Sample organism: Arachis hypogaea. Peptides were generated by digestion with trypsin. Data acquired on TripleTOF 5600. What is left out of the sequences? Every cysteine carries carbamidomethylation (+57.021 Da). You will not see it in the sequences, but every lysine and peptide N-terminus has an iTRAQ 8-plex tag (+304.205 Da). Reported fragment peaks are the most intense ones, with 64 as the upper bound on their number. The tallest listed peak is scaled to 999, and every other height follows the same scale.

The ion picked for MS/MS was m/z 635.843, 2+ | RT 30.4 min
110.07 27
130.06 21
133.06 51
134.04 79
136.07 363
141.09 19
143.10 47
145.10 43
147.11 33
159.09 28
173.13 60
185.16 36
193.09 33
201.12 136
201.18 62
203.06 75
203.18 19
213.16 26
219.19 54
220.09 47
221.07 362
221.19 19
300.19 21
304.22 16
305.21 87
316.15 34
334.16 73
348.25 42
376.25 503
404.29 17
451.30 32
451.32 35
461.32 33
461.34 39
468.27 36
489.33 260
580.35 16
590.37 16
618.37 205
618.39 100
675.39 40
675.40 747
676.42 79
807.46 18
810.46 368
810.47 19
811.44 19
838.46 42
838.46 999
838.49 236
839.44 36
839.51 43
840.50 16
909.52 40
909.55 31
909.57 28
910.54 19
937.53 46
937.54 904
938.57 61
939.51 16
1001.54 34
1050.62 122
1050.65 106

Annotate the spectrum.
y2+ 221.07 | y3+ 334.16 | b1+ 376.25 | b2+ 489.33 | b3+ 618.37 | b4+ 675.40 | b5+ 838.46 | b6+ 937.53 | b7+ 1050.62 | y2-H2O+ 203.06 | y3-H2O+ 316.15 | a1+ 348.25 | a2+ 461.34 | a5+ 810.46 | int. VLS 300.19 | Imm-Y 136.07 | tag ion 305.21

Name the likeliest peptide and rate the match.
AIEGYVLSN(deam) 99%